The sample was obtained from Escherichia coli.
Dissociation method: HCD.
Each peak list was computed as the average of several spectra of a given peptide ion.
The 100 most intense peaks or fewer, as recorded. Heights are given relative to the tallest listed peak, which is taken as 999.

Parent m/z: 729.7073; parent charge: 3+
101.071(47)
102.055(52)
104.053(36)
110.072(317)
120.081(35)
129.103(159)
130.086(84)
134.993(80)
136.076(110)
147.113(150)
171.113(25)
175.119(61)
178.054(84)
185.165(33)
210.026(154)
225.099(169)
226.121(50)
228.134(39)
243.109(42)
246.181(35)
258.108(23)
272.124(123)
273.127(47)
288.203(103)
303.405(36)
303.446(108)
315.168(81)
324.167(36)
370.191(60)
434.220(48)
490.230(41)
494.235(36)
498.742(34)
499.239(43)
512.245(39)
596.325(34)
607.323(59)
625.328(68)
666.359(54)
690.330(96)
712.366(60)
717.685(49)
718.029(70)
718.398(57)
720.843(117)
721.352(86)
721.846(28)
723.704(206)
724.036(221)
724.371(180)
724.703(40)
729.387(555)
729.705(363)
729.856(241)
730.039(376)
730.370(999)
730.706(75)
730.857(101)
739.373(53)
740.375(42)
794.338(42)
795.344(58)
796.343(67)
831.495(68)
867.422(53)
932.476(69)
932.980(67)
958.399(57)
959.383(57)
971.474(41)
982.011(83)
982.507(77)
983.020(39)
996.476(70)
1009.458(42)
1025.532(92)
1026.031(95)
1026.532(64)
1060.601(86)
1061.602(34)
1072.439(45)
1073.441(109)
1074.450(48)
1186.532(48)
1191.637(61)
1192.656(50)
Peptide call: HSVSTLNQEMTQLNKETVK (confident)
Modifications: none; Formula: C91H155N27O33S; Intensity explained: 49%
Explained peaks: 101.071: imm. Q, 102.055: imm. E, 104.053: imm. M, 110.072: imm. H, 129.103: y(1)-18, 130.086: y(1)-17, 147.113: y(1), 225.099: b(2), 228.134: int. LN, 243.109: int. NQ, 246.181: y(2), 258.108: int. QE, 324.167: b(3), 370.191: b(7)(2+), 434.220: b(8)(2+), 490.230: b(9)-17(2+), 494.235: b(5)-18, 498.742: b(9)(2+), 512.245: b(5), 596.325: y(10)(2+), 607.323: b(6)-18, 625.328: b(6), 723.704: p-18(3+), 724.036: p-18(3+) isotope, 724.371: p-18(3+) 2nd isotope, 724.703: p-18(3+) 3rd isotope, 729.705: p(3+), 730.039: p(3+) isotope, 739.373: b(7), 740.375: b(7) isotope, 831.495: y(7), 867.422: b(8), 932.476: y(16)(2+), 932.980: y(16)(2+) isotope, 971.474: b(17)(2+), 982.011: y(17)(2+), 982.507: y(17)(2+) isotope, 983.020: y(17)(2+) 2nd isotope, 996.476: b(9), 1025.532: y(18)(2+), 1026.031: y(18)(2+) isotope, 1026.532: y(18)(2+) 2nd isotope, 1060.601: y(9), 1061.602: y(9) isotope, 1191.637: y(10), 1192.656: y(10) isotope